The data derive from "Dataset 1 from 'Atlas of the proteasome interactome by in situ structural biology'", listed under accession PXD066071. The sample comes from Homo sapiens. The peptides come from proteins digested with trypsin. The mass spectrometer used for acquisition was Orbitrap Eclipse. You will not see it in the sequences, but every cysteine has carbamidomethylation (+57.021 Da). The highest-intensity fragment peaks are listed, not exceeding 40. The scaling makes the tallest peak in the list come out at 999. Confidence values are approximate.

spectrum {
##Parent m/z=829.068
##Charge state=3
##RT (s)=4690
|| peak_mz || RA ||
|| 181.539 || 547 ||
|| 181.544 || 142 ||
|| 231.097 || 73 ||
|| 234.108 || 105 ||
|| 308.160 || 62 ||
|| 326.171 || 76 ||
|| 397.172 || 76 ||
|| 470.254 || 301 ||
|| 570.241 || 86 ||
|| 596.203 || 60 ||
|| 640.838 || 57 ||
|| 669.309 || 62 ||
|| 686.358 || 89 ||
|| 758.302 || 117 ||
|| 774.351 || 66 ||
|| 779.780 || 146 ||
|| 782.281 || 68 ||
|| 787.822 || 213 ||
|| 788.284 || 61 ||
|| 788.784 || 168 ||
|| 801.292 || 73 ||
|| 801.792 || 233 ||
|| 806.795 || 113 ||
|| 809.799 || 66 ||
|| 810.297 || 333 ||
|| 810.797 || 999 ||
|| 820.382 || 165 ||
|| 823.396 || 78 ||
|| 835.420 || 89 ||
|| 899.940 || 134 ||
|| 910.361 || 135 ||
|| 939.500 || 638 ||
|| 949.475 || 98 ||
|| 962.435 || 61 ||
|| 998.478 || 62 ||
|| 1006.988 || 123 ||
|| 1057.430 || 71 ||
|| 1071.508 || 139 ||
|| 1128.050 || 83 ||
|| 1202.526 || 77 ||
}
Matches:
- ETIEDVEEM[Oxidation]LNNLPGVTSVHSR (highly likely, 90%)
Theoretical neutral mass: 2484.1802 Da
Bonds covered: 9 of 21
From protein: 26S proteasome non-ATPase regulatory subunit 13 (PSMD13, Q9UNM6)
Location: 133-154
Observed mass: 2484.182 Da
Peak assignments:
mz,ion
231.097,b2+
326.171,b3-H2O+
470.254,y9++
570.241,b5-H2O+
640.838,y12++
669.309,b6-H2O+
686.358,y6+
823.396,prec-NH3+++
835.420,y15++
899.940,y16++
939.500,y9+
949.475,y17++
998.478,y18-NH3++
1006.988,y18++
1071.508,y19++
1128.050,y20++